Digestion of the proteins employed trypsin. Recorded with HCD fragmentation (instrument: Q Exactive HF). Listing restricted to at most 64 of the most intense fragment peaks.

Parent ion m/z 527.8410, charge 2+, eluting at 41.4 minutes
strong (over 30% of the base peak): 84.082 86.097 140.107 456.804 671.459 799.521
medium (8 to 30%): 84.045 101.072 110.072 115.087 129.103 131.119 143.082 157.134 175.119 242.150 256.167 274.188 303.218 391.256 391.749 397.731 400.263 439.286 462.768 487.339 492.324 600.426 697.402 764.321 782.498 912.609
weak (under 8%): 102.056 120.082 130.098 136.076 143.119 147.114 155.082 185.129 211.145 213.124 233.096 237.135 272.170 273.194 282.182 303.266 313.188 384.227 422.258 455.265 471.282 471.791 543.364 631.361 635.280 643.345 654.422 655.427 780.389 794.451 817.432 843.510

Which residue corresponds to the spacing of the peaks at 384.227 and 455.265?
Subtraction gives 71.038, which matches the residue mass of alanine (A) (71.037).

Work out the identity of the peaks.
  86.10 Imm-L/I
  671.46 y5+
  799.52 y6+
  456.80 y7++
  84.08 Imm-K-NH3
  600.43 y4+
  492.32 y8++
  391.75 y6-NH3++
  143.08 b2+
  242.15 int LQ
  101.07 Imm-Q
  400.26 y6++
  129.10 y1-H2O+
  256.17 b3+
  115.09 a2+
  912.61 y7+
  487.34 y3+
  303.22 y2+
  84.05 Imm-Q-NH3
  157.13 int AL-CO
  782.50 y6-NH3+
  313.19 int ALQ
  147.11 y1+
  384.23 b4+
  185.13 int AL
  455.27 b5+

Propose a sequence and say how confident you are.
1. AALQALK(prop)RK (confidence 0.90)

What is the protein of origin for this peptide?
Charged multivesicular body protein 4b (CHMP4B, Q9H444), residues 64 to 72 (not unique: other genes encoding it, 2).

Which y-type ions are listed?
y1, y2, y3, y4, y5, y6, y7 and y8.